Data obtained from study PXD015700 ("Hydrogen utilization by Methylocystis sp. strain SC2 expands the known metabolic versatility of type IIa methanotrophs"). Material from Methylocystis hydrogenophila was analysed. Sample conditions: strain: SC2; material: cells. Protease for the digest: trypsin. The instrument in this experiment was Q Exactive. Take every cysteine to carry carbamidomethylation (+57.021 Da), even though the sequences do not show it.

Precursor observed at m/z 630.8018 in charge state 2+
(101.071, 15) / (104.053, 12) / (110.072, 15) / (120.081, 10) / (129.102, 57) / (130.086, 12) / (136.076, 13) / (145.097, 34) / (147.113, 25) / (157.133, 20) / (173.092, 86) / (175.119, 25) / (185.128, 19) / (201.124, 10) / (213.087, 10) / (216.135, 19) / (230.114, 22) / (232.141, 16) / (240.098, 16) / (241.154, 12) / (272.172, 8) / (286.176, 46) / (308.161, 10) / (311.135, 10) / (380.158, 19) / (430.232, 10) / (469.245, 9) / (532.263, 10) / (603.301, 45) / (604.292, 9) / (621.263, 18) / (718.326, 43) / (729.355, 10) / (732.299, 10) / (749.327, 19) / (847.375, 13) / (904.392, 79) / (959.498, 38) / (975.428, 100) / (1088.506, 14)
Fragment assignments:
- 145.097: a2+
- 157.133: internal-AI-CO
- 173.092: b2+
- 175.119: y1+
- 185.128: internal-AI
- 232.141: y2+
- 286.176: b3+
- 532.263: y4+
- 603.301: y5+
- 718.326: y6+
- 847.375: y7+
- 904.392: y8+
- 975.428: y9+
- 1088.506: y10+
Proposed peptide: TAIAGEDANWGR, 99%
PTMs: none
Monoisotopic mass: 1259.5895 Da
Precursor mass error: -0.3 ppm
Explained intensity: 57%
Bond coverage: 9 of 11
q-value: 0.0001